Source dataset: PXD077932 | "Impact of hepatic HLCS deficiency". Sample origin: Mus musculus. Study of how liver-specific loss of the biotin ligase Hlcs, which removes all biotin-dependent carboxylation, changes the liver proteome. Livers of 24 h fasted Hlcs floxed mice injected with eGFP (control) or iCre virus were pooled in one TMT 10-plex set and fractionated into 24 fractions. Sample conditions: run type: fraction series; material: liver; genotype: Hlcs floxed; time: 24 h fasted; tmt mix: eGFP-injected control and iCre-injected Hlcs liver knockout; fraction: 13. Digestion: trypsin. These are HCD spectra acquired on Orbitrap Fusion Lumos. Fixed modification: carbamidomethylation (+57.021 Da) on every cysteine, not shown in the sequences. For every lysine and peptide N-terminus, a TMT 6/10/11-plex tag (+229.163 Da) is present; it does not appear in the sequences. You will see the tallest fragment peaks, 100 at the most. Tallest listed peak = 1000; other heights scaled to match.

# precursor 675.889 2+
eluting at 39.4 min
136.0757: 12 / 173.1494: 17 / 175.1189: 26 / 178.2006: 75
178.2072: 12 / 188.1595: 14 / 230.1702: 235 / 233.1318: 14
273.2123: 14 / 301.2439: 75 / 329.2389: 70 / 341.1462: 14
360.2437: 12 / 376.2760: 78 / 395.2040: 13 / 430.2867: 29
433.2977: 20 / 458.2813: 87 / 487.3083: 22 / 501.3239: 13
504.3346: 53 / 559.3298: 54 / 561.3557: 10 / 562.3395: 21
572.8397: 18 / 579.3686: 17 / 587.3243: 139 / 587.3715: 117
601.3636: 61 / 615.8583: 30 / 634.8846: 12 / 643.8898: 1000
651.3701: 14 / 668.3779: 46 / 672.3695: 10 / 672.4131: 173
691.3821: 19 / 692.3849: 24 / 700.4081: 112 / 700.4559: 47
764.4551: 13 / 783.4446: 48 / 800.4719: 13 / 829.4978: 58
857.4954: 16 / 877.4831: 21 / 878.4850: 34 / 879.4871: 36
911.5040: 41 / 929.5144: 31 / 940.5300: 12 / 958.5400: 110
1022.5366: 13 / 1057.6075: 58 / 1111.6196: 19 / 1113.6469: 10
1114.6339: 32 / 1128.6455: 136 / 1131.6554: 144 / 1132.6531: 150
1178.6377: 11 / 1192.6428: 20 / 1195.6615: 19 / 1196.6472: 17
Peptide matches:
#1 VEEIM[+15.9949]QK (confidence 99%)
Chemical formula: C53[13C]8H105N11[15N]2O18S
Calculated mass: 1349.7630 Da
Share of listed intensity explained: 67%
Protein match: Protein phosphatase 1B (Ppm1b, P36993)
Protein positions: 320-326
Protein's organism: Mus musculus
Observed mass: 1349.763 Da
Interpreted peaks:
* 376.2760 = y1
* 504.3346 = y2
* 651.3701 = y3
* 764.4551 = y4
* 1022.5366 = y6
* 329.2389 = b1
* 458.2813 = b2
* 587.3243 = b3
* 700.4081 = b4
* 487.3083 = y2-NH3
* 587.3715 = y3-CH4SO
* 700.4559 = y4-CH4SO
* 829.4978 = y5-CH4SO
* 958.5400 = y6-CH4SO
* 783.4446 = b5-CH4SO
* 911.5040 = b6-CH4SO
* 301.2439 = a1
* 430.2867 = a2
* 559.3298 = a3
* 672.4131 = a4
* 643.8898 = prec-CH4SO++
* 230.1702 = cleaved tag